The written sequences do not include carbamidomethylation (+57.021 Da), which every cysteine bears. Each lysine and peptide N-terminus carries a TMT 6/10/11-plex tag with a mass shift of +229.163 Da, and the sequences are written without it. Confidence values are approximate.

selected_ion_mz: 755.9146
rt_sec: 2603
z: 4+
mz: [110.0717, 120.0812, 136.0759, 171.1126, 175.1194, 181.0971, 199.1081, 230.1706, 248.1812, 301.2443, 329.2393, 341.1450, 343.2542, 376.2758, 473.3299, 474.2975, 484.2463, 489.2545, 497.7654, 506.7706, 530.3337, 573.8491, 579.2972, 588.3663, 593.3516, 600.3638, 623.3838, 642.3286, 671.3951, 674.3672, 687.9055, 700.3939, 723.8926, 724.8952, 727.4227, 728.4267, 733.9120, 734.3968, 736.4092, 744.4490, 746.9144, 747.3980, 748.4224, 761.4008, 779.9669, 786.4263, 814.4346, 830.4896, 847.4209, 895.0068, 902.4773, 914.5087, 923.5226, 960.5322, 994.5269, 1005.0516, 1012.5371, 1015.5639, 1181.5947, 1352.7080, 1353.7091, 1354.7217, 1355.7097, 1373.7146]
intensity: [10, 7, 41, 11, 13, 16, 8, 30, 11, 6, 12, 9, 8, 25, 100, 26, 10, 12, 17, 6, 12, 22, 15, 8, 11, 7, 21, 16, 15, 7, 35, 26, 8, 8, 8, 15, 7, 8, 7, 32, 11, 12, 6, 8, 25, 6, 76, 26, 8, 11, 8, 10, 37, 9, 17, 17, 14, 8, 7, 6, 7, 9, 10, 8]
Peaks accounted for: 376.2758 -> y1; 473.3299 -> y2; 530.3337 -> y5^2+; 573.8491 -> y6^2+; 623.3838 -> y7^2+; 687.9055 -> y8^2+; 744.4490 -> y9^2+; 779.9669 -> y10^2+; 830.4896 -> y11^2+; 895.0068 -> y12^2+; 923.5226 -> y13^2+; 1005.0516 -> y14^2+; 736.4092 -> y16^3+; 343.2542 -> b1; 474.2975 -> b2; 700.3939 -> b4; 814.4346 -> b5; 1012.5371 -> b7; 914.5087 -> y13-H2O^2+; 994.5269 -> b7-H2O; 171.1126 -> internal-PT-CO; 181.0971 -> internal-PT-H2O; 199.1081 -> internal-PT; 341.1450 -> internal-PEN; 674.3672 -> internal-SNKD; 136.0759 -> imm Y; 230.1706 -> intact tag
Candidate: LMPENPTYGETAIEVSNKDPK (firm, 99%)
Mods: only the fixed ones
Elemental formula: C125[13C]12H221N28[15N]3O42S
Error: +4.9 ppm
Matched intensity: 66%
Cleavages seen: 16 of 20
Observed mass: 3019.629 Da

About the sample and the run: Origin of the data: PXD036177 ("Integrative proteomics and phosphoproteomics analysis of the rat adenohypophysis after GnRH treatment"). Taxon: Rattus norvegicus. Sample details: material: adenohypophysis; multiplexed conditions: negative control and GnRH (gonadorelin) treated. The protein sample was treated with trypsin for digestion. Fragmentation by HCD; spectra measured on Q Exactive HF.